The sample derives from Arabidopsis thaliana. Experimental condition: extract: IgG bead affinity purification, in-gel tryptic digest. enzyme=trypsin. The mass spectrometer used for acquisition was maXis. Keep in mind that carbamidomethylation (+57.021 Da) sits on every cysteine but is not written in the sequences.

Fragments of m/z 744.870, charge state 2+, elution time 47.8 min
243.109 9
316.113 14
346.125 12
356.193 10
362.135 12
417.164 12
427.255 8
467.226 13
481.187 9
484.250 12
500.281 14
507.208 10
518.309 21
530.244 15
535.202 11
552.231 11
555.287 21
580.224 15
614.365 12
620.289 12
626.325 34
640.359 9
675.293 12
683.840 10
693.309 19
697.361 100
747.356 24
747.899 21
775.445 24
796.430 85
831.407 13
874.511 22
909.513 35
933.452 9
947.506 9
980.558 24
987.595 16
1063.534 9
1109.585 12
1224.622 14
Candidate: YTDEALVAAAQLSH
Confidence: very strong
Modifications: none; Chemical formula: C65H101N17O23; Calculated mass: 1487.7256 Da; Share of listed intensity explained: 63%; Bond coverage: 11 of 13; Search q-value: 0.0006; Observed mass: 1487.725 Da
Ion assignments:
ion	m/z
y7	697.361
y8	796.430
y9	909.513
y6	626.325
y10	980.558
y5	555.287
b6	693.309
b5	580.224
internal-DEA	316.113
y12	1224.622
y4-NH3	467.226
internal-TDE	346.125
y11	1109.585
internal-TDEA	417.164
b6-H2O	675.293
b3-H2O	362.135
y4	484.250
a5	552.231
y3	356.193
y2	243.109